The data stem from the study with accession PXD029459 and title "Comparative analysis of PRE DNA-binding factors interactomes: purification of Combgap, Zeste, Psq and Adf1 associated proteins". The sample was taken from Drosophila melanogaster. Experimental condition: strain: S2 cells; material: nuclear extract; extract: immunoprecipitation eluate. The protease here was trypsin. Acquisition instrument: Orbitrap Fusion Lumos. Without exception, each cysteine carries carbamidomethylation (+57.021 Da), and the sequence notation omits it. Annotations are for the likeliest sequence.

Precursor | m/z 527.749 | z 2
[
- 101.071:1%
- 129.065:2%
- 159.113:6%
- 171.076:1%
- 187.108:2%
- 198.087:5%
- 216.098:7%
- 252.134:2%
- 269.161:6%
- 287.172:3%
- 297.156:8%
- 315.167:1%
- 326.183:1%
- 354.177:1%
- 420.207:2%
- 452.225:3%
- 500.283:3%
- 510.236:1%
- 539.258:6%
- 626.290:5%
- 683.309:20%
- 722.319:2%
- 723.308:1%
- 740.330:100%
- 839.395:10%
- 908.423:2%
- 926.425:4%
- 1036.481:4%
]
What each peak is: 452.225 (y4), 539.258 (y5 +S), 626.290 (y6 +S), 683.309 (y7 +G), 740.330 (y8 +G), 839.395 (y9 +V), 420.207 (y9(2+)), 926.425 (y10 +S), 129.065 (b2 +GA), 216.098 (b3 +S), 315.167 (b4 +V), 722.319 (y8-H2O), 723.308 (y8-NH3), 908.423 (y10-H2O), 198.087 (b3-H2O), 297.156 (b4-H2O), 354.177 (b5-H2O), 101.071 (a2), 287.172 (a4), 159.113 (internal-SV-CO), 187.108 (internal-SV)
Ranked matches:
  GASVGGSSGYGR, high
Calculated monoisotopic mass: 1053.4839 Da | Order taken from the database: G1-A2, G9-R12